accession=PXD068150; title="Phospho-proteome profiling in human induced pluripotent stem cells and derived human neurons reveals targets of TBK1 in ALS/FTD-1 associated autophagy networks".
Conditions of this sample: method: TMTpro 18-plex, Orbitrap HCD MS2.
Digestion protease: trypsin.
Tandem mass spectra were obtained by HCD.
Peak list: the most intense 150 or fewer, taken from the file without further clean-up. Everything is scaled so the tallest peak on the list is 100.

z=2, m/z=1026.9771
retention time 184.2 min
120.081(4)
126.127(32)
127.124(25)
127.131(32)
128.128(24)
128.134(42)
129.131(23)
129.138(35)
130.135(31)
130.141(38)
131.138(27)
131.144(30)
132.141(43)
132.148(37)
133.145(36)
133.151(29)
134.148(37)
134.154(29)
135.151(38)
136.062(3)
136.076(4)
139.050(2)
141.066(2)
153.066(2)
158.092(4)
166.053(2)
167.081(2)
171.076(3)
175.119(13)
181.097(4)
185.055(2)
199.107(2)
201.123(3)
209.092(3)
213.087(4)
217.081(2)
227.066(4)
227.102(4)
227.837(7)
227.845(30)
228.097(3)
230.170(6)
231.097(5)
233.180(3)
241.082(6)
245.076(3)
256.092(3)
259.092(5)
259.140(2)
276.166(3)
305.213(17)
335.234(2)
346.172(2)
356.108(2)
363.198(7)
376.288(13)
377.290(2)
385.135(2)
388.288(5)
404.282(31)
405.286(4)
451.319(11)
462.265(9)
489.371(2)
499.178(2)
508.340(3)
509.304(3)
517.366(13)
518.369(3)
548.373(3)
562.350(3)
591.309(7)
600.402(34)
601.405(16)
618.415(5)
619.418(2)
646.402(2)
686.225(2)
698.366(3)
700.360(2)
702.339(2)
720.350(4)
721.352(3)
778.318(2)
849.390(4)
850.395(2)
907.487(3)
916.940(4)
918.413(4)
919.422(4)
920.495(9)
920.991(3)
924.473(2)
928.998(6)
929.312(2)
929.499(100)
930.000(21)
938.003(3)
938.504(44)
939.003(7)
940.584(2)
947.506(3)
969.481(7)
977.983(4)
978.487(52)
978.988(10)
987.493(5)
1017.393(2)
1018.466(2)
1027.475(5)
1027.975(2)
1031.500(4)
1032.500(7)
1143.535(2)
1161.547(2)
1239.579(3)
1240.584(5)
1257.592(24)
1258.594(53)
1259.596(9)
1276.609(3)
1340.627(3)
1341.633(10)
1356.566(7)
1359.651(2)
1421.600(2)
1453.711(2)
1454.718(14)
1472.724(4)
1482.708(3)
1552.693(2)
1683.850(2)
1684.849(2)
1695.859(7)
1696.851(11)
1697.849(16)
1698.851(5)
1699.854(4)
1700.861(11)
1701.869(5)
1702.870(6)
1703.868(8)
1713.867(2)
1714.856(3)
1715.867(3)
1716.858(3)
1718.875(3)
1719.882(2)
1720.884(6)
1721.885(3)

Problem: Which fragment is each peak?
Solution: 175.12: y(1) | 276.17: y(2) | 363.20: y(3) | 462.27: y(4) | 591.31: y(5) | 720.35: y(6) | 849.39: y(7) | 404.28: b(1) | 517.37: b(2) | 924.47: b(5) | 158.09: y(1)-NH3 | 259.14: y(2)-NH3 | 346.17: y(3)-NH3 | 702.34: y(6)-H2O | 918.41: y(8)-H3PO4 | 1031.50: y(9)-H3PO4 | 1257.59: y(11)-H3PO4 | 600.40: b(3)-H3PO4 | 376.29: a(1) | 489.37: a(2) | 977.98: precursor-H3PO4^2 | 1018.47: precursor-NH3^2 | 305.21: tag ion | 126.13: reporter ion | 127.12: reporter ion | 127.13: reporter ion | 128.13: reporter ion | 128.13: reporter ion | 129.13: reporter ion | 129.14: reporter ion | 130.14: reporter ion | 130.14: reporter ion | 131.14: reporter ion | 131.14: reporter ion | 132.14: reporter ion | 132.15: reporter ion | 133.15: reporter ion | 133.15: reporter ion | 134.15: reporter ion | 134.15: reporter ion | 135.15: reporter ion | 377.29: a(1) M+1 | 405.29: b(1) M+1 | 518.37: b(2) M+1 | 601.41: b(3)-H3PO4 M+1 | 721.35: y(6) M+1 | 850.40: y(7) M+1 | 919.42: y(8)-H3PO4 M+1

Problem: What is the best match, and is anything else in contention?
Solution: (+304.21)-VLT(+79.97)PELS(+79.97)EEEVSTR
Confidence: very strong, 99%

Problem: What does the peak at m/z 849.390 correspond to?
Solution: What appears at m/z 849.390 is y(7), namely the last 7 residues (EEEVSTR), charge 1+.

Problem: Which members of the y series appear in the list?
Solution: y1, y2, y3, y4, y5, y6 and y7.